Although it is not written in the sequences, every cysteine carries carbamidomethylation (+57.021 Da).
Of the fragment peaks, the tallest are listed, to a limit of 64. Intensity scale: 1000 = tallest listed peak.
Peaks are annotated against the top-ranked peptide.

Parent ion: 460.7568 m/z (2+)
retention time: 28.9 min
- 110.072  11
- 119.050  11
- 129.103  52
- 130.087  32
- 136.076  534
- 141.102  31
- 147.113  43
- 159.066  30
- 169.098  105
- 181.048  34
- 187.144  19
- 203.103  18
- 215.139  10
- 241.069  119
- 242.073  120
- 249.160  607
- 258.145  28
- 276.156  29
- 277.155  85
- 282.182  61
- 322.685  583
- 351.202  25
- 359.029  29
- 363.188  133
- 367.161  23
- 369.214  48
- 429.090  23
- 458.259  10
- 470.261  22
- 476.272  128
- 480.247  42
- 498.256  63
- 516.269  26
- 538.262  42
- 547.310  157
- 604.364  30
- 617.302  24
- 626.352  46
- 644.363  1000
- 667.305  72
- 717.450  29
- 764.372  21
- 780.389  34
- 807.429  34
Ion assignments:
147.11 y1 +K
276.16 y2 +E
363.19 y3 +S
476.27 y4 +L
547.31 y5 +A
644.36 y6 +P
322.69 y6(2+)
807.43 y7 +Y
277.16 b2 +LY
129.10 y1-H2O
130.09 y1-NH3
258.15 y2-H2O
458.26 y4-H2O
626.35 y6-H2O
249.16 a2
141.10 PA-CO internal
169.10 PA internal
282.18 PAL internal
369.21 PALS internal
498.26 PALSE internal
136.08 imm. Y
First choice: LYPALSEK
Estimated probability: 99%
Next best: none
Mods: none
Chemical formula: C43H69N9O13
Theoretical neutral mass: 919.5015 Da
Mass error: -2.6 ppm
Share of listed intensity explained: 82%
Protein: Zinc finger protein 597 (ZNF597, Q96LX8)
Measured neutral mass: 919.499 Da
Order taken from the database: none

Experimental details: Organism of origin: Homo sapiens. Tandem mass spectra were obtained by HCD.